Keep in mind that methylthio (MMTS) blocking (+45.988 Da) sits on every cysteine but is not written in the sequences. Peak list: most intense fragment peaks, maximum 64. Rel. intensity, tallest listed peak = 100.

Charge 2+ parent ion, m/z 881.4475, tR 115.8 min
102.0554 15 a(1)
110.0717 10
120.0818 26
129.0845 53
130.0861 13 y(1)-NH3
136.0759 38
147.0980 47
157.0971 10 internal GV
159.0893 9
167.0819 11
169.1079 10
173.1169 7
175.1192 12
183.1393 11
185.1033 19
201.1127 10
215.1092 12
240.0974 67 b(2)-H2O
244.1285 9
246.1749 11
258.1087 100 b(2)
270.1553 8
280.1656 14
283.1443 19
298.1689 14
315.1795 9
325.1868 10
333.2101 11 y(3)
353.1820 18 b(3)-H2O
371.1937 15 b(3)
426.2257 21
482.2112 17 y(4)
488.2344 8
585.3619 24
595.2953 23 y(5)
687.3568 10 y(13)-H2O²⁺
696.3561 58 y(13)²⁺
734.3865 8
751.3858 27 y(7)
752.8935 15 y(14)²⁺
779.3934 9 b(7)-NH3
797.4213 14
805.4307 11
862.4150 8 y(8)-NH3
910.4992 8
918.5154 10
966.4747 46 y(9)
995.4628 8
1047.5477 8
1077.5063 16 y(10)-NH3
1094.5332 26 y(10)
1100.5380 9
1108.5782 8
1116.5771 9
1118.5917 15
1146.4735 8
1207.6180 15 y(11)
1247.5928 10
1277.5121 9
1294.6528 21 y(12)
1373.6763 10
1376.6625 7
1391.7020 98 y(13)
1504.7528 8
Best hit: EQLPSLQSQGVLCSVK
Estimated confidence: high
Monoisotopic mass: 1760.8801 Da; Error: +0.2 ppm; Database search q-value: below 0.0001; Protein match: BH3-interacting domain death agonist (BID, Q8JGM8); Location: 32-47; Protein's organism: Gallus gallus; Precursor neutral mass: 1760.880 Da

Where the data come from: Source organism: Gallus gallus. For digestion, trypsin was used. Spectra were acquired on Q Exactive.